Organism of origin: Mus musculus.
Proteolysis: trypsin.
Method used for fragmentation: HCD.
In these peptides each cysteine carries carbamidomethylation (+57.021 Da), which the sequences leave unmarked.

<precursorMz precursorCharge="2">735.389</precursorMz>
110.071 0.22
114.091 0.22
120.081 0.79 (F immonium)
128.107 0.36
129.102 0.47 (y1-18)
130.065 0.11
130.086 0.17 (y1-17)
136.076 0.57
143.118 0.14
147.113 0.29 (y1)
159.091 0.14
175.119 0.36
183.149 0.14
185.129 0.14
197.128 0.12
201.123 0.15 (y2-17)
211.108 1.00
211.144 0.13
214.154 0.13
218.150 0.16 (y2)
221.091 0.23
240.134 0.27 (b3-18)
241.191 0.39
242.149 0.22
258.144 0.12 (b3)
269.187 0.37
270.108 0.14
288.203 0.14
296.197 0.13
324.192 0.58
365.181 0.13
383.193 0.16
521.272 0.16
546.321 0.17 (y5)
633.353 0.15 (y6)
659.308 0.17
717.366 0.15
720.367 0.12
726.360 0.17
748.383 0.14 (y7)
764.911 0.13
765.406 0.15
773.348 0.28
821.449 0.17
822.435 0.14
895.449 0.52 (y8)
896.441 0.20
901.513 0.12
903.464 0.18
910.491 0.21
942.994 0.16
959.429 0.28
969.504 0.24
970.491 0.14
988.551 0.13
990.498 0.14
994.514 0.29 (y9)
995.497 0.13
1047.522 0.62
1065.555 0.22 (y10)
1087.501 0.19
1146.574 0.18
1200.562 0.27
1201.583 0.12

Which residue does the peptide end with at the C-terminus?
K = lysine.

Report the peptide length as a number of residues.
It contains 14 residues.

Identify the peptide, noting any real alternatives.
1) GSIFAVFDSIQSAK [99%]